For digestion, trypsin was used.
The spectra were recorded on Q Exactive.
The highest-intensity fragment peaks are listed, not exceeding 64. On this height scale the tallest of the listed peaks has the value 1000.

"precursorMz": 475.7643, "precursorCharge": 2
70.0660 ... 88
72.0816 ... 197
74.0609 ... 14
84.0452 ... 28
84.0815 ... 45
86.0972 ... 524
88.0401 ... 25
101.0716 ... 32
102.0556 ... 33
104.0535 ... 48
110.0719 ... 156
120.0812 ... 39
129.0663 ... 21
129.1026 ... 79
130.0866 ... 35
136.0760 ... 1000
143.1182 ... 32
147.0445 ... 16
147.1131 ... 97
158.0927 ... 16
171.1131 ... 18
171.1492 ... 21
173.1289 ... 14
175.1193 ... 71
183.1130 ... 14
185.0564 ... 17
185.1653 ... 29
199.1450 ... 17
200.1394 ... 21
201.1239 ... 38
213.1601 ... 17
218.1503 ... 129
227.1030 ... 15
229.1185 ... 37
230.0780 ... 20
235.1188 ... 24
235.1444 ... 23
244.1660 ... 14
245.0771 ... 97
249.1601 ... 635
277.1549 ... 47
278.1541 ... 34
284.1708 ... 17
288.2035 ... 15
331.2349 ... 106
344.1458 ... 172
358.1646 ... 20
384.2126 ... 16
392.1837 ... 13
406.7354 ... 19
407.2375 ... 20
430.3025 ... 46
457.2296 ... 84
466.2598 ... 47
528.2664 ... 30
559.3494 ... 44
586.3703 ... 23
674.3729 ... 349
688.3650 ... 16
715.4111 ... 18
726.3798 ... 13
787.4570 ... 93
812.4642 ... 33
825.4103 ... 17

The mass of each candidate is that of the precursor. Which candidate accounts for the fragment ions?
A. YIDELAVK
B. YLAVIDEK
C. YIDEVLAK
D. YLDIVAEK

C, i.e. YIDEVLAK. Matched fragment ions of the b and y series: 7 for A, 4 for B, 9 for C and 6 for D.

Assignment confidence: 0.99
Identified fragments:
immonium V: 72.0816
immonium E-H2O: 84.0452
immonium K-NH3: 84.0815
immonium L/I: 86.0972
immonium D: 88.0401
immonium E: 102.0556
y1-H2O+: 129.1026
y1-NH3+: 130.0866
immonium Y: 136.0760
y1+: 147.1131
int VL-CO: 185.1653
y2-H2O+: 200.1394
y2-NH3+: 201.1239
int VL: 213.1601
y2+: 218.1503
int ID: 229.1185
int DE: 245.0771
a2+: 249.1601
b2+: 277.1549
y3+: 331.2349
int DEV: 344.1458
int IDE: 358.1646
b3+: 392.1837
y4+: 430.3025
int IDEV: 457.2296
y5+: 559.3494
y6+: 674.3729
y7+: 787.4570